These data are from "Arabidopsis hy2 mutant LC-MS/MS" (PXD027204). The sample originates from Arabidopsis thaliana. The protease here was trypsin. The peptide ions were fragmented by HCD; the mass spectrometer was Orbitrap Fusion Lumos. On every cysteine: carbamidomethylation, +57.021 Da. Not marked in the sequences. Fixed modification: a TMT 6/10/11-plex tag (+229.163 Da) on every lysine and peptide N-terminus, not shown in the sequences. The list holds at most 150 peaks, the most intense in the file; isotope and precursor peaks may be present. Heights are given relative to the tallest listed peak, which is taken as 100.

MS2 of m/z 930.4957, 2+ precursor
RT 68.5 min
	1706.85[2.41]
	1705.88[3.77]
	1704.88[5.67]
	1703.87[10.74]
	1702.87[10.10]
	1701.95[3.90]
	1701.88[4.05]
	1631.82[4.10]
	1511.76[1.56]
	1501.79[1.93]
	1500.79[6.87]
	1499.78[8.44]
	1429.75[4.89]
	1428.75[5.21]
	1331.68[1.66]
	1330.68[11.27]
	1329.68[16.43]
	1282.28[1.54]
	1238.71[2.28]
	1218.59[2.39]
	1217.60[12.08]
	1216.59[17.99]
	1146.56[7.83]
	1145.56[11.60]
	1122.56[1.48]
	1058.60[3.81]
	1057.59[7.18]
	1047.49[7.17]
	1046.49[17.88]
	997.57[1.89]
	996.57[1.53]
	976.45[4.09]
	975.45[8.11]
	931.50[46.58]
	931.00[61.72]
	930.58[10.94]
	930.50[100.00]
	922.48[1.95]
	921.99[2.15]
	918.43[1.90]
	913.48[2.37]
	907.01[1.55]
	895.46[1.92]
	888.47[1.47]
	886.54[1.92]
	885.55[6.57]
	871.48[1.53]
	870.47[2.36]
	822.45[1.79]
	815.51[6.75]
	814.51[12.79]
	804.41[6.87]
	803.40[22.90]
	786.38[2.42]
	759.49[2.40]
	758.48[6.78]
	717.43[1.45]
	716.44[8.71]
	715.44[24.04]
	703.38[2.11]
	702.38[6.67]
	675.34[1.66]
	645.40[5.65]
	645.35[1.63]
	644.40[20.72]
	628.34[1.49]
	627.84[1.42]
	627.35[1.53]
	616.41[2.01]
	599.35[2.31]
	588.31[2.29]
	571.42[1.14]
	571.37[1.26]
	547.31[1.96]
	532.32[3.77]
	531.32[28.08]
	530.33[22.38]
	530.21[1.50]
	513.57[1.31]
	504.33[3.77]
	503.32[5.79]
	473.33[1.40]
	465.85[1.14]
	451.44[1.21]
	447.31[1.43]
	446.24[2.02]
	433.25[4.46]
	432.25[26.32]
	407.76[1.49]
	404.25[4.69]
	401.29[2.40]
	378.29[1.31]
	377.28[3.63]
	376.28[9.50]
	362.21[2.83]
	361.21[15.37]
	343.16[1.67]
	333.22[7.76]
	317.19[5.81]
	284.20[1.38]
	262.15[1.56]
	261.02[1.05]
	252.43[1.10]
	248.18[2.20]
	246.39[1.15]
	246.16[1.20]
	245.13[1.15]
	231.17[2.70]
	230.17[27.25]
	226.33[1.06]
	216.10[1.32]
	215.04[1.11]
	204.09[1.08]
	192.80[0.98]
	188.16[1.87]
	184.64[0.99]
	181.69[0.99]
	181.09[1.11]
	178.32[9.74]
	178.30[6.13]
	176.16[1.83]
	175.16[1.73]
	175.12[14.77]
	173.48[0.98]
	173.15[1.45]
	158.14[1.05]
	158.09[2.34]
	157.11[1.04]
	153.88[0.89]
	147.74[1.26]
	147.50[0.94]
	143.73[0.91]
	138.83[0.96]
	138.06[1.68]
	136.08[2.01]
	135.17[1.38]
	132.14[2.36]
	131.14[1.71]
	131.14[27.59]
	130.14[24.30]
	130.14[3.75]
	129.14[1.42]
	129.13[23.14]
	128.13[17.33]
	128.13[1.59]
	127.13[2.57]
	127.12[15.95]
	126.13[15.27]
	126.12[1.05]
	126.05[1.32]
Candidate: MAVLAVAGDQSAAEAAR, confident
Modified residues: only the fixed ones | Elemental formula: C75[13C]4H135N22[15N]O26S | Calculated monoisotopic mass: 1858.9774 Da | Mass error: -0.3 ppm | Explained intensity: 79% | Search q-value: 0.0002 | Order not fixed by the main ion series: none
Peak annotations: 126.12 is reporter; 126.13 is reporter; 127.12 is reporter; 127.13 is reporter; 128.13 is reporter; 128.13 is reporter; 129.13 is reporter; 129.14 is reporter; 130.14 is reporter; 130.14 is reporter; 131.14 is reporter; 131.14 is reporter; 132.14 is reporter 13C; 157.11 is y1-H2O; 158.09 is y1-NH3; 175.12 is y1; 216.10 is internal-QS; 230.17 is whole tag; 231.17 is whole tag 13C; 246.16 is y2; 284.20 is internal-AVL; 317.19 is y3; 333.22 is a1; 343.16 is internal-VAGD; 361.21 is b1; 362.21 is b1 13C; 404.25 is a2; 432.25 is b2; 433.25 is b2 13C; 446.24 is y4; 503.32 is a3; 531.32 is b3; 532.32 is b3 13C; 588.31 is y6; 616.41 is a4; 644.40 is b4; 645.40 is b4 13C; 675.34 is y7; 715.44 is b5; 716.44 is b5 13C; 786.38 is y8-NH3; 803.40 is y8; 804.41 is y8 13C; 814.51 is b6; 815.51 is b6 13C; 885.55 is b7; 886.54 is b7 13C; 918.43 is y9; 921.99 is p-NH3 2+; 930.50 is p 2+; 931.00 is p 2+ 13C; 931.50 is p 2+ 13C2; 975.45 is y10; 976.45 is y10 13C; 1046.49 is y11; 1047.49 is y11 13C; 1057.59 is b9; 1058.60 is b9 13C; 1145.56 is y12; 1146.56 is y12 13C; 1216.59 is y13; 1217.60 is y13 13C; 1218.59 is y13 13C2; 1329.68 is y14; 1330.68 is y14 13C; 1331.68 is y14 13C2; 1428.75 is y15; 1429.75 is y15 13C; 1499.78 is y16; 1500.79 is y16 13C; 1501.79 is y16 13C2